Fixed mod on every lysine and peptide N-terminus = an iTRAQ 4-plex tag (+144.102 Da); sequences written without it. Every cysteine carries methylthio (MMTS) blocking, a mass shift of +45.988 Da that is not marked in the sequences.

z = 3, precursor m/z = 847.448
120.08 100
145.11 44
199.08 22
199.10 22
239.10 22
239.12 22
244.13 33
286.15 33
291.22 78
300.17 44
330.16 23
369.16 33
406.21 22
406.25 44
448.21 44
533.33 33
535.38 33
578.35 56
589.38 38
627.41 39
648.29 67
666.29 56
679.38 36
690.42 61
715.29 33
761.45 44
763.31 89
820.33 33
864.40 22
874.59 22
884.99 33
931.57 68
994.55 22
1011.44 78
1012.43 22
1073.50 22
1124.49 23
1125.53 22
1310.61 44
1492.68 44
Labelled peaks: 589.38 y4; 648.29 b5; 690.42 y5; 763.31 b6; 931.57 y8; 1011.44 b8; 1310.61 b11; 1492.68 b13-H2O
Candidate: SGETEDTFIADLSVGLATGQIK (0.90)
Formula: C105[13C]6H182N26[15N]2O39
Monoisotopic mass: 2539.3261 Da
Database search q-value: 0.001
Observed mass: 2539.322 Da
Stretches of unproven order: S1-E5, T7-F8, I9-D11, L12-V14, G15-A17, G19-K22

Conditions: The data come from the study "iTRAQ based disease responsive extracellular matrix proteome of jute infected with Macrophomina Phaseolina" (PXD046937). Species sampled: Corchorus olitorius. Recorded for this sample: run type: fraction series; material: seedling extracellular matrix; extract: CaCl2-extracted cell wall proteins; itraq mix: uninfected control (114), Macrophomina phaseolina infected 24 h (115), 48 h (116), 96 h (117); fraction: SCX fraction 3. Digestion: trypsin. Instrument: TripleTOF 6600.